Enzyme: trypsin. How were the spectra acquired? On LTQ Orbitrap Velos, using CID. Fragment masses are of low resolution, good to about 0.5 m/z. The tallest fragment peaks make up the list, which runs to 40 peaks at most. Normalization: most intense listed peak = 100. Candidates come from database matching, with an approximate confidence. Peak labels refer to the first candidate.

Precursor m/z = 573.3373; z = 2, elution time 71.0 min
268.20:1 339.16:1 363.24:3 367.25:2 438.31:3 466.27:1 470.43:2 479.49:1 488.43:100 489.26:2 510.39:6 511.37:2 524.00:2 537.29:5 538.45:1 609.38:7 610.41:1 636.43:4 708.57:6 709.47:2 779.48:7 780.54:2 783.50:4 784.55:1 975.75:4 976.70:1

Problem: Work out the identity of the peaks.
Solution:
- y3+ +STR, 363.24
- y4+ +F, 510.39
- y5+ +V, 609.38
- y6+ +V, 708.57
- y7+ +A, 779.48
- y9+ +PV, 975.75
- y9++, 488.43
- b3+ +VAP, 268.20
- b4+ +V, 367.25
- b5+ +A, 438.31
- b6+ +V, 537.29
- b7+ +V, 636.43
- b8+ +F, 783.50
- y4+ iso1, 511.37
- b6+ iso1, 538.45
- y5+ iso1, 610.41
- y6+ iso1, 709.47
- y7+ iso1, 780.54
- b8+ iso1, 784.55
- y9+ iso1, 976.70

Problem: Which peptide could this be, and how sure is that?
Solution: VAPVAVVFSTR [99%]

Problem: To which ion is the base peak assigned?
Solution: The signal at m/z 488.43 corresponds to y9++, namely the last 9 residues (PVAVVFSTR), charge 2+.

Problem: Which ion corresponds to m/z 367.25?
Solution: The annotation at m/z 367.25 is b4+, which stands for the first 4 residues (VAPV), charge 1+.